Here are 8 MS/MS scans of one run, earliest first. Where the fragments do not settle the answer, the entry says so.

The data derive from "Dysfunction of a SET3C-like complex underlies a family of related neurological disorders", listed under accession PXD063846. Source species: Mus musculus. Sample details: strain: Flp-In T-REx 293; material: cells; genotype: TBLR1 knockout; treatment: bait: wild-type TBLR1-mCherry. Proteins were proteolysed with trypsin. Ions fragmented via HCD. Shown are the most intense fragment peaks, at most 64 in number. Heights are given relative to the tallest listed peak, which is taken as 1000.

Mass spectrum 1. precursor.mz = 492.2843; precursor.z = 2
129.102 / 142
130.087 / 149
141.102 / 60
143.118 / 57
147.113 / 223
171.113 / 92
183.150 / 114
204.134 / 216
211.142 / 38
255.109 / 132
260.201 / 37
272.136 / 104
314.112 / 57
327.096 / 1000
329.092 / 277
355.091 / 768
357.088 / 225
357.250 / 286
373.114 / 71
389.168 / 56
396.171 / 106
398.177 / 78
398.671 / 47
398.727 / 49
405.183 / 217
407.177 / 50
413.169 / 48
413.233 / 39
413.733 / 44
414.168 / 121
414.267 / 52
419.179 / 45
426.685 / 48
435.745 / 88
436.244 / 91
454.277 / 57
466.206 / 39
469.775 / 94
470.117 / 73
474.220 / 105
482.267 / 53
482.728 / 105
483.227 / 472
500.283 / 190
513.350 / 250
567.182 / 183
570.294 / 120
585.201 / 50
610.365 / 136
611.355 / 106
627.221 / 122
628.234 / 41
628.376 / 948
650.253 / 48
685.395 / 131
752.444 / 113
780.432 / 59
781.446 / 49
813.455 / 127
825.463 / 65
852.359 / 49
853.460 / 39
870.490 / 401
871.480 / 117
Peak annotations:
147.113: y1
260.201: y2
357.250: y3
513.350: y4
685.395: y5
813.455: y6
870.490: y7
435.745: y7++
171.113: b2
129.102: y1-H2O
130.087: y1-NH3
398.727: y6-NH3++
853.460: y7-NH3
143.118: a2
436.244: y7++ M+1
Matches:
  LGQD[+57.0215]RPIK, 55%
  [+57.0215]-LGQDRPIK, 5%
  other, 40%
The site of the modification is ambiguous.
Measured neutral mass: 982.554 Da

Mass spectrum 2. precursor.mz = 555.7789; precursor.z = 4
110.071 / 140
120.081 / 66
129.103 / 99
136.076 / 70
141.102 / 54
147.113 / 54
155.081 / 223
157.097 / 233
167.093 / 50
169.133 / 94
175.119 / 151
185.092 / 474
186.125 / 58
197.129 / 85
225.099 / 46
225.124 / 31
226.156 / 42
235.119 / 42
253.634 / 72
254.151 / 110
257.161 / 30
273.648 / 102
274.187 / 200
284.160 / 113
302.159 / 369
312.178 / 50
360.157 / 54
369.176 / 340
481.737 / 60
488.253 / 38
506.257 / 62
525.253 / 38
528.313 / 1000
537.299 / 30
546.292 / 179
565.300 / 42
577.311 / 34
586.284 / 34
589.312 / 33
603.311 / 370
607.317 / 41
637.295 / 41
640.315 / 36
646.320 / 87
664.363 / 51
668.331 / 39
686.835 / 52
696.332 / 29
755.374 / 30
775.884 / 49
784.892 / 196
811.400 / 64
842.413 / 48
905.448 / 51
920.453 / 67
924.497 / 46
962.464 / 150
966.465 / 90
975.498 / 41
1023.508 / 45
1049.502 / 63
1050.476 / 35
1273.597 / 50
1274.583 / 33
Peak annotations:
175.119: y1
312.178: y2
506.257: y3
253.634: y3++
603.311: y4
302.159: y4++
962.464: y7
481.737: y7++
1049.502: y8
525.253: y8++
1273.597: y10
637.295: y10++
686.835: y11++
784.892: y13++
842.413: y14++
920.453: y16++
646.320: y17+++
185.092: b2
284.160: b3
537.299: b6
1023.508: b19++
488.253: y3-H2O
586.284: y4-NH3
775.884: y13-H2O++
577.311: b12-H2O++
157.097: a2
155.081: internal PG
169.133: internal PV-CO
197.129: internal PV
225.099: internal SH
254.151: internal VPG
360.157: internal PFD
369.176: internal PGVD
565.300: internal PVPGVD
110.071: imm. H
120.081: imm. F
Matches:
  SPVPGVDPVVSHSPFDPH[+57.0215]HR, 70%
  SPVPGVDPVVSHSPFDPHH[+57.0215]R, 5%
  other, 25%
The site of the modification is ambiguous.
Measured neutral mass: 2219.086 Da

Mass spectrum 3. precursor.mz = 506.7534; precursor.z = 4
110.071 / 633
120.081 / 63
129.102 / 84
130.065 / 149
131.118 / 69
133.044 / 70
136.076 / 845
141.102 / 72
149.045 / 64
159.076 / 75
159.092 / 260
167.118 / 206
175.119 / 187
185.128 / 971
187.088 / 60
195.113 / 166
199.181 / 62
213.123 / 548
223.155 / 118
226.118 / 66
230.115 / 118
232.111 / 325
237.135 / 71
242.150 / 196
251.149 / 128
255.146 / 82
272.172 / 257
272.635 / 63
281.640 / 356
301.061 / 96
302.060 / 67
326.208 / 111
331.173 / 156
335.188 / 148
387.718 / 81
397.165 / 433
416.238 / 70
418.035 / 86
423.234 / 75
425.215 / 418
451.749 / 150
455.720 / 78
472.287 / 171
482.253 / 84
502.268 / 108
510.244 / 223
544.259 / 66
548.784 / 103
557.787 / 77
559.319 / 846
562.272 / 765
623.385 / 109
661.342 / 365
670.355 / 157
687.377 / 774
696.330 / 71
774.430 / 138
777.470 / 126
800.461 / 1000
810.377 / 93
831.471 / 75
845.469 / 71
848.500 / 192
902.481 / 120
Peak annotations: no ion series assigned
Matches: no peptide assigned
Measured neutral mass: 2022.984 Da

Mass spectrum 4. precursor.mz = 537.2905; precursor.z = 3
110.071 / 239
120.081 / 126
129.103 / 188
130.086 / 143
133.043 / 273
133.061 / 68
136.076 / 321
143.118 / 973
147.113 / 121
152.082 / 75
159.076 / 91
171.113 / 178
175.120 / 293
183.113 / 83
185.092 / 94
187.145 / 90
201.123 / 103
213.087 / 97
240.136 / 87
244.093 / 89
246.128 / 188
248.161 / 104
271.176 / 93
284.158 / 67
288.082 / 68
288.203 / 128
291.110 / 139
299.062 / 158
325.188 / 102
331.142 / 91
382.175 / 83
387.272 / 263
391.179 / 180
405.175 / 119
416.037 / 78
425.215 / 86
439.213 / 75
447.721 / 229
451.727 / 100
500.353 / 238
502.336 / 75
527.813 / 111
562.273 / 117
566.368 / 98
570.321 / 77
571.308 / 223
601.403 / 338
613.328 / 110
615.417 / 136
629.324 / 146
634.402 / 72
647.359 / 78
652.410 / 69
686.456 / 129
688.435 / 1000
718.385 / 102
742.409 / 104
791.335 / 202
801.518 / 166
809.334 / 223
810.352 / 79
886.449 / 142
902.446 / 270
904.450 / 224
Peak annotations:
175.120: y1
288.203: y2
387.272: y3
500.353: y4
601.403: y5
688.435: y6
801.518: y7
809.334: b7
405.175: b7++
271.176: y2-NH3
291.110: b2-H2O
791.335: b7-H2O
152.082: a1
244.093: internal DGA
110.071: imm. H
Matches:
  [+42.0106]-HEKEDGAISTIVLR, 85%
  other, 15%
PTMs: acetylation on the N-terminus; Backbone bonds with an ion: 7 of 13; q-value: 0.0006; Measured neutral mass: 1608.850 Da

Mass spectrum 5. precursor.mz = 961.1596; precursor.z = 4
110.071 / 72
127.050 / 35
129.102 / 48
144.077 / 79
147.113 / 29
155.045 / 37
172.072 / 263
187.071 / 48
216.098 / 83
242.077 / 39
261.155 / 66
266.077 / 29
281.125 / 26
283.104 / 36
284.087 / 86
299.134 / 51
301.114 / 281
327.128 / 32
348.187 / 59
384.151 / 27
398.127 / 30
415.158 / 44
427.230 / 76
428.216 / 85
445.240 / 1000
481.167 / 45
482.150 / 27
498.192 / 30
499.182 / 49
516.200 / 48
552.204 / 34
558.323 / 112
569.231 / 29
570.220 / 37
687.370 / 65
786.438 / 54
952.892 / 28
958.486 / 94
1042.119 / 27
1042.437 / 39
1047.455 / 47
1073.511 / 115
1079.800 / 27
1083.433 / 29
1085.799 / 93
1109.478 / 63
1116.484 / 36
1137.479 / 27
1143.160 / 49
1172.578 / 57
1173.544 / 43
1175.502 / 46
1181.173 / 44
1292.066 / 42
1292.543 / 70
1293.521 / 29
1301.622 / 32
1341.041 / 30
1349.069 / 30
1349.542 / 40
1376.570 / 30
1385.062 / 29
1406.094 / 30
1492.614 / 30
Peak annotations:
147.113: y1
261.155: y2
348.187: y3
445.240: y4
558.323: y5
687.370: y6
786.438: y7
958.486: y9
1073.511: y10
1172.578: y11
1301.622: y12
1116.484: y20++
1292.066: y23++
1085.799: y30+++
1109.478: y31+++
1143.160: y32+++
1181.173: y33+++
172.072: b2
301.114: b3
415.158: b4
516.200: b5
1385.062: b26++
129.102: y1-H2O
427.230: y4-H2O
428.216: y4-NH3
155.045: b2-NH3
283.104: b3-H2O
284.087: b3-NH3
398.127: b4-NH3
498.192: b5-H2O
499.182: b5-NH3
569.231: b6-H2O
570.220: b6-NH3
144.077: a2
187.071: internal GE
216.098: internal NT
281.125: internal PSN-H2O
299.134: internal PSN
110.071: imm. H
Matches:
  NGENTANGEEN[+0.9840]GAHTIANNHTDM[+15.9949]MEVDGDVEIPSNK, 35%
  NGENTAN[+0.9840]GEENGAHTIANNHTDM[+15.9949]MEVDGDVEIPSNK, 30%
  NGENTAN[+0.9840]GEENGAHTIANNHTDMM[+15.9949]EVDGDVEIPSNK, 25%
The site of the modification is ambiguous.
Measured neutral mass: 3840.609 Da

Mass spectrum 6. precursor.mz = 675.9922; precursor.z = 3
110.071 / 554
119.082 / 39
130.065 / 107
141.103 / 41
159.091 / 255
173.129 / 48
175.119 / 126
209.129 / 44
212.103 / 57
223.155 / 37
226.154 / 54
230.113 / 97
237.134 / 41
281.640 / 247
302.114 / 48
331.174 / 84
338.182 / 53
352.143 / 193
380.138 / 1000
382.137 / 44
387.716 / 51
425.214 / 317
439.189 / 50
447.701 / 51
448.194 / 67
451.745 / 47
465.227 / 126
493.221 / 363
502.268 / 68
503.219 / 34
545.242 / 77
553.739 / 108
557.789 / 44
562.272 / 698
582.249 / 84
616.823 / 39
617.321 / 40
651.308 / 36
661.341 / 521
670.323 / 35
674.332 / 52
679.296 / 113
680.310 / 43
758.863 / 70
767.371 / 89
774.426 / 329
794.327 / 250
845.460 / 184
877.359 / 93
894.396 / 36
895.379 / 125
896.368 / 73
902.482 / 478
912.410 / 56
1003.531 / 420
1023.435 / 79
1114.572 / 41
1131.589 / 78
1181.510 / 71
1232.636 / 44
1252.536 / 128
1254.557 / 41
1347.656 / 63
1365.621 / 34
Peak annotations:
175.119: y1
338.182: y2
425.214: y3
562.272: y4
281.640: y4++
661.341: y5
331.174: y5++
774.426: y6
387.716: y6++
758.863: y13++
545.242: y4-NH3
894.396: b7-NH3
447.701: b7-NH3++
670.323: parent-NH3+++
212.103: internal TQ-H2O
230.113: internal TQ
237.134: internal VH
110.071: imm. H
159.091: imm. W
Matches:
  C[+57.0215]VHIWNTQS[-18.0106]GSLVHSYR, 15%
  C[+57.0215]VHIWNTQSGS[-18.0106]LVHSYR, 15%
  C[+57.0215]VHIWNT[-18.0106]QSGSLVHSYR, 5%
  other, 65%
The site of the modification is ambiguous.
Measured neutral mass: 2024.955 Da

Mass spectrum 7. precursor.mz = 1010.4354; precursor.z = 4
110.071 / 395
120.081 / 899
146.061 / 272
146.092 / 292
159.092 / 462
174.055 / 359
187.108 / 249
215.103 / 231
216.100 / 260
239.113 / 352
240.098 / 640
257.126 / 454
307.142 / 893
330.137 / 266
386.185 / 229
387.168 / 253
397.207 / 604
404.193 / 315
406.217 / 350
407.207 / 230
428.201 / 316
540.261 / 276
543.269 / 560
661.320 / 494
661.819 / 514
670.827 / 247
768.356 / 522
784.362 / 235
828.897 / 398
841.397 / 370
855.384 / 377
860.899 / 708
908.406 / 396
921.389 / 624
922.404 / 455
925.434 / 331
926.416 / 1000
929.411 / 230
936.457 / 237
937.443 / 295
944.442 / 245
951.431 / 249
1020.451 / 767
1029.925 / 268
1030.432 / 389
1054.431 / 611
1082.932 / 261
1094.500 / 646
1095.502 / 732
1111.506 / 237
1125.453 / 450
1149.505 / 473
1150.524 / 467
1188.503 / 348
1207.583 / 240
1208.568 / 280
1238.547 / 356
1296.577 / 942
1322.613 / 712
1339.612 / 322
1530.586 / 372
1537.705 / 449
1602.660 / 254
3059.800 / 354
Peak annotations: no ion series assigned
Matches: not identified
Measured neutral mass: 4037.712 Da

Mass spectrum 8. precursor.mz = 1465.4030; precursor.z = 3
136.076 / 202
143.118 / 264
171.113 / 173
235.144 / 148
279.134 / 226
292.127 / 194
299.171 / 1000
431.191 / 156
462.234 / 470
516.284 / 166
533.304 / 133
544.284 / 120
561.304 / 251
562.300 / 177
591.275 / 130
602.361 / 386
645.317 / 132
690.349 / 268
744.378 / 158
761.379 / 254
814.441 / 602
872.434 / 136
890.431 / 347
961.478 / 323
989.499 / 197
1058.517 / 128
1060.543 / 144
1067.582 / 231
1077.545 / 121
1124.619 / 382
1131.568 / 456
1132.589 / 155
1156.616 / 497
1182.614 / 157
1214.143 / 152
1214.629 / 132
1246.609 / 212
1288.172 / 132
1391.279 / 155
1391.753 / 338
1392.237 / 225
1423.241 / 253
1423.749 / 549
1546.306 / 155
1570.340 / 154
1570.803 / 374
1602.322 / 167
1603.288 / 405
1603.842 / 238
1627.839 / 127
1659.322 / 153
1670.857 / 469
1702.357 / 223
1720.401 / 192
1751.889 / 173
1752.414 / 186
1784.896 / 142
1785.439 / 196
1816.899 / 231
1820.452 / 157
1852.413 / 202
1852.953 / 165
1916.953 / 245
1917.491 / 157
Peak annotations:
602.361: y5
814.441: y7
961.478: y8
1060.543: y9
1246.609: y11
1156.616: y21++
1214.143: y22++
1423.241: y26++
1702.357: y31++
1751.889: y32++
171.113: b2
299.171: b3
462.234: b4
561.304: b5
690.349: b6
761.379: b7
890.431: b8
989.499: b9
1067.582: y10-CH4SO
1182.614: y11-CH4SO
1124.619: y21-CH4SO++
1058.517: b10-H2O
143.118: a2
292.127: internal QY
136.076: imm. Y
1423.749: y26++ M+1
Matches:
  GLQYVEAEVSINEDGTLFDGRPIESLSLIDAVM[+15.9949]PDVVQTR selected as M+2, 70%
  GLQYVEAEVSIN[+0.9840]EDGTLFDGRPIESLSLIDAVM[+15.9949]PDVVQTR selected as M+1, 15%
Deamidation and a 13C precursor both add about 1 Da.
Measured neutral mass: 4393.187 Da (M+2 peak)